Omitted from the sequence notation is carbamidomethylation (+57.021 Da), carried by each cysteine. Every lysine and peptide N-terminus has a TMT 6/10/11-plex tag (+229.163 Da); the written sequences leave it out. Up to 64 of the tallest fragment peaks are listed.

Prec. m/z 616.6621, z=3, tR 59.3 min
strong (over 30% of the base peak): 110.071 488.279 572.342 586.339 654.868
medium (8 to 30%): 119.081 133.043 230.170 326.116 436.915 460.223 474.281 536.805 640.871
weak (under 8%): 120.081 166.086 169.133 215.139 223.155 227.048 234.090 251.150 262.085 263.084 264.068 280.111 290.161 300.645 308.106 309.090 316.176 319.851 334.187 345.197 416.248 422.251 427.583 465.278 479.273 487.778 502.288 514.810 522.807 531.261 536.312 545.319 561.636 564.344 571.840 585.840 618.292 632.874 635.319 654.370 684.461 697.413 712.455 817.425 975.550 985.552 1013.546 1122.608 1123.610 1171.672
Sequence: DDASKPVHLTCF, almost certain, 99%
Mods: only the fixed ones | Molecular formula: C76[13C]8H132N18[15N]2O24S | Calculated mass: 1846.9653 Da | Share of listed intensity explained: 65% | Cleavages seen: 10 of 11 | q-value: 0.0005 | Peptide ends: one end was not made by the enzyme | Stretches of unproven order: L9-T10
Fragment ions:
- imm H, 110.071
- imm F, 120.081
- imm C(cam), 133.043
- y1, 166.086
- int. LT, 215.139
- int. HL-CO, 223.155
- whole tag, 230.170
- int. TC-CO, 234.090
- int. HL, 251.150
- int. TC, 262.085
- y2-H2O, 308.106
- y2, 326.116
- int. PVH, 334.187
- b1, 345.197
- b2, 460.223
- b5-H2O++, 479.273
- b5++, 488.279
- b3, 531.261
- b6++, 536.805
- b7++, 586.339
- b4, 618.292
- b8++, 654.868
- b5, 975.550
- b7, 1171.672

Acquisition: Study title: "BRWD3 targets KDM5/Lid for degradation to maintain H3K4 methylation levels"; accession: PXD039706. Species: Drosophila melanogaster. Sample conditions: material: embryos; time: 18-24 h after egg laying; extract: anti-HA immunoprecipitation; mixed conditions: BRWD3-HA IP and Oregon-R control IP, 3 replicates each. Digested with trypsin. Peptides were fragmented with HCD and the spectra were recorded on Orbitrap Fusion.